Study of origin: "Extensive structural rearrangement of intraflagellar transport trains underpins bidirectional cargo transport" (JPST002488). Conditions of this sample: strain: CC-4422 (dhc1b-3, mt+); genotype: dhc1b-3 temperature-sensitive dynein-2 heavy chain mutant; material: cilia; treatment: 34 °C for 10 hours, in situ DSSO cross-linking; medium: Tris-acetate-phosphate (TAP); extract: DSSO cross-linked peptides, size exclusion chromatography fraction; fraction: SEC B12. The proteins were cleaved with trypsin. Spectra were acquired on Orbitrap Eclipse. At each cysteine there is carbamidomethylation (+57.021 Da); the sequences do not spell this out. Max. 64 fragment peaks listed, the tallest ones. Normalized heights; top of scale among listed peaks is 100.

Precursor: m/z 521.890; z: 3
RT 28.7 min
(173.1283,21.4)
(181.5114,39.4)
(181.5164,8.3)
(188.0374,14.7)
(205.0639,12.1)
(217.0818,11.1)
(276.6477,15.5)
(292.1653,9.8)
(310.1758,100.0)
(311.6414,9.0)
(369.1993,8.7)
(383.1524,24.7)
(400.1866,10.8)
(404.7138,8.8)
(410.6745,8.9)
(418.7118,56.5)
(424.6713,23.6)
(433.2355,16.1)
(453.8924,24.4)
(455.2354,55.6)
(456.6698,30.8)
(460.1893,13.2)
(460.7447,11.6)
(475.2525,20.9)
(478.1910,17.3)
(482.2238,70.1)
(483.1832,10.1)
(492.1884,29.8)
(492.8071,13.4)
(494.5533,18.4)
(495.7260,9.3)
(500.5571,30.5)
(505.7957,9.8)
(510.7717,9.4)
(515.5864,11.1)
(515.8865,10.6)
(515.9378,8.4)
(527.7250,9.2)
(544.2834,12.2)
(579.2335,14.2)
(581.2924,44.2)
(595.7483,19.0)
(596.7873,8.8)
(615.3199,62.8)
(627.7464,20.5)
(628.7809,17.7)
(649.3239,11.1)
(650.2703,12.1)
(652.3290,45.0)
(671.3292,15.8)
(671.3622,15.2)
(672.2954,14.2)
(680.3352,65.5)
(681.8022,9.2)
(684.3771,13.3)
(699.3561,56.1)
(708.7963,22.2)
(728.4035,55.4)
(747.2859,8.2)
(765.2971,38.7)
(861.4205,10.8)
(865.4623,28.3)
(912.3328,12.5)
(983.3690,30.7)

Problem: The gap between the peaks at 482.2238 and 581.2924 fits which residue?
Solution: The observed gap, 99.0686, agrees with the residue mass of valine (V), 99.0684.

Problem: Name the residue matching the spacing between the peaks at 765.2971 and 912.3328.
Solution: Difference 147.0357, in line with methionine (M) with oxidation (residue mass 147.0354).

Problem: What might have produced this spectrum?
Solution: FCRDADM[Oxidation]AVGDYK
Probability: 99%

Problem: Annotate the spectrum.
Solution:
- 310.18: y2
- 482.22: y4
- 652.33: y6
- 581.29: y5
- 765.30: b6
- 456.67: b7++
- 983.37: b8
- 500.56: p-CH4SO+++
- 492.19: b8++
- 383.15: b6++
- 708.80: y12++
- 627.75: b11++
- 628.78: y11++
- 579.23: b4
- 912.33: b7
- 650.27: b5
- 400.19: y7++
- 515.89: p-H2O+++
- 483.18: b8-H2O++
- 292.17: y2-H2O
- 747.29: b6-H2O
Probable second peptide in the scan: RSPNPFHLASQGPR/3 at m/z 521.94, with b4 455.24, y5 544.28, y6 615.32, b6 699.36, y7 728.40, y8 865.46